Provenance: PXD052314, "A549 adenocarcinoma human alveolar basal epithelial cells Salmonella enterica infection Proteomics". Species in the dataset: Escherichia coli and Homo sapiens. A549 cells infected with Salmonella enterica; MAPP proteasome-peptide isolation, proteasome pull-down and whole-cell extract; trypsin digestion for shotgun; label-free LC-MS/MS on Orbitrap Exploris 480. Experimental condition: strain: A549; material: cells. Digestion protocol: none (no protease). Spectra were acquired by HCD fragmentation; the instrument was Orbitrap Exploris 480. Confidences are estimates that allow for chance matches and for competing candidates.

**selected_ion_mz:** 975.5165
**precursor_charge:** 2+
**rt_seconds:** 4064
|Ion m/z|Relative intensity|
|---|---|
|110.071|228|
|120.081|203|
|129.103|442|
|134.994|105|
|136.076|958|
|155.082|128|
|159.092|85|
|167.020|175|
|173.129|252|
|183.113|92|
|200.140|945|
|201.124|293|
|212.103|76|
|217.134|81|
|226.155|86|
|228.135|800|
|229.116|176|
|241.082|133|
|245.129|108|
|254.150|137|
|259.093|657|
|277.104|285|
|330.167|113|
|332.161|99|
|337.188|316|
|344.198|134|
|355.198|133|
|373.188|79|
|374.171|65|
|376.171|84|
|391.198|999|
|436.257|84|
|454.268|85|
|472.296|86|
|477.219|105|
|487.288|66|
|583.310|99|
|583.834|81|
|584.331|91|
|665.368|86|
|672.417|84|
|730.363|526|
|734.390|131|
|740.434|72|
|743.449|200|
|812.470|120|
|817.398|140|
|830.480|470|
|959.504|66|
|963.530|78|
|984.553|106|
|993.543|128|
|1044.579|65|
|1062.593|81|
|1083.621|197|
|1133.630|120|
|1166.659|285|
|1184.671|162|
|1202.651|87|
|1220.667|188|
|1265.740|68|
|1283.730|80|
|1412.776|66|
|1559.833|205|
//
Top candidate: NLYPFVKTVASPGVTVEE
Assignment confidence: 99%
Close rivals: n/a
Mass error: +2.0 ppm | Residues the ladder does not order: N1-L2, P4-V6, K7-T8, P12-V14
Ion assignments: imm. F at 120.081 | imm. Y at 136.076 | int(PG) at 155.082 | int(TV-28) at 173.129 | int(TV-18) at 183.113 | a2 at 200.140 | int(TV) at 201.124 | int(PF-28) at 217.134 | b2 at 228.135 | int(VE) at 229.116 | int(PF) at 245.129 | int(PGV) at 254.150 | y2-18 at 259.093 | y2 at 277.104 | int(TVE) at 330.167 | int(PFV) at 344.198 | int(VASP) at 355.198 | b3-18 at 373.188 | b3-17 at 374.171 | y3 at 376.171 | b3 at 391.198 | int(PGVTV) at 454.268 | int(PFVK) at 472.296 | y4 at 477.219 | int(PGVTVE) at 583.310 | y7 at 730.363 | b6 at 734.390 | y8 at 817.398 | b8 at 963.530 | b9-18 at 1044.579 | b9 at 1062.593 | b10 at 1133.630 | b11-18 at 1202.651 | b11 at 1220.667 | y15 at 1559.833